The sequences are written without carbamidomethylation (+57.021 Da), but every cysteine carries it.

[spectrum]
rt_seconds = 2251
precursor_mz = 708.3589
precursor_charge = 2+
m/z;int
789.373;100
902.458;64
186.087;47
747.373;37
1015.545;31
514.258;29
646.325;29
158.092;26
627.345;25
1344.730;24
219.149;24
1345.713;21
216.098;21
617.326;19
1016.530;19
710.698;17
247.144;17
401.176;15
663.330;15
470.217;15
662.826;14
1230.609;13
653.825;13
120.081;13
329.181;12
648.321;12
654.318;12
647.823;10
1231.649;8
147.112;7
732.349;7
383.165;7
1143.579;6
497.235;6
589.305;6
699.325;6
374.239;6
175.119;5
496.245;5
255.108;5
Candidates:
#1 NASQLIGDDQNIK (confident, 99%)
Molecular formula: C58H98N18O23 | Precursor error: -1.4 ppm | Matched intensity: 56% | Backbone bonds with an ion: 8 of 12 | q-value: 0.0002 | Protein match: Sll0815 protein (sll0815, P74042) | Location: 221-233 | Organism: Synechocystis sp. | Order not shown by the fragments: N1-A2, S3-Q4, D9-Q10, N11-I12
Interpreted peaks:
789.373: y7
902.458: y8
186.087: b2
1015.545: y9
514.258: b5
158.092: a2
627.345: b6
216.098: int(SQ)
617.326: y5
401.176: b4
329.181: int(SQL)
147.112: y1
732.349: y6
383.165: b4-H2O
497.235: b5-NH3
374.239: y3
496.245: b5-H2O
255.108: b3-H2O

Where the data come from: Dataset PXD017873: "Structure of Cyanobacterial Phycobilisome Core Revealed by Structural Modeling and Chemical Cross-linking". In terms of species, the sample is from Synechocystis sp. PCC 6803 substr. GT-S. Enzyme: trypsin. Instrument for these spectra: Q Exactive HF.